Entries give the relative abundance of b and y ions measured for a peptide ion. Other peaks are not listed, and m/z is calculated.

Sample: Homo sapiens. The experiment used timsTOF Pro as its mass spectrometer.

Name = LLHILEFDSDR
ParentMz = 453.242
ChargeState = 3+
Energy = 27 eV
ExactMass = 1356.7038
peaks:
364.234 52 <b3+> / 377.178 66 <y3+> / 477.318 100 <b4+> / 492.205 90 <y4+> / 590.402 39 <b5+> /
639.273 22 <y5+> / 768.316 25 <y6+>
END

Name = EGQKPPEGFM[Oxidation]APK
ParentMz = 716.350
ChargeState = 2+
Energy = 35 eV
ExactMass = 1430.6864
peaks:
244.166 38 <y2+> / 315.130 100 <b3+> / 315.203 38 <y3+> / 443.225 53 <b4+> / 462.238 63 <y4+> /
540.278 27 <b5+> / 609.307 45 <y5+> / 666.328 36 <y6+> / 795.371 21 <y7+> / 892.423 33 <y8+> /
970.463 18 <b9+> / 989.476 36 <y9+> / 1117.571 23 <y10+> / 1188.535 43 <b11+>
END

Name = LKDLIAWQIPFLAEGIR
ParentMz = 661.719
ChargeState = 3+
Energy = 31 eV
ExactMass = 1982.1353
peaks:
345.224 58 <y3+> / 420.753 64 <b7++> / 451.758 60 <y8++> / 470.297 56 <b4+> / 474.267 44 <y4+> /
484.782 48 <b8++> / 541.324 57 <b9++> / 545.304 59 <y5+> / 583.381 58 <b5+> / 654.419 52 <b6+> /
658.388 55 <y6+> / 805.457 31 <y7+> / 840.498 74 <b7+> / 902.509 100 <y8+> / 968.556 42 <b8+> /
1015.594 45 <y9+> / 1081.641 69 <b9+> / 1143.652 19 <y10+> / 1325.762 19 <b11+> / 1329.731 19 <y11+>
END

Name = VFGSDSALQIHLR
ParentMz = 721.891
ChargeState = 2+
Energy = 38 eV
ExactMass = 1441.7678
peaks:
247.144 26 <b2+> / 288.203 20 <y2+> / 304.166 14 <b3+> / 425.262 100 <y3+> / 506.225 23 <b5+> /
538.346 30 <y4+> / 593.257 4 <b6+> / 664.294 20 <b7+> / 666.405 48 <y5+> / 777.378 24 <b8+> /
779.489 30 <y6+> / 850.526 30 <y7+> / 905.436 12 <b9+> / 937.558 25 <y8+> / 1052.585 16 <y9+> /
1139.617 16 <y10+> / 1155.579 22 <b11+> / 1196.638 36 <y11+> / 1343.707 11 <y12+>
END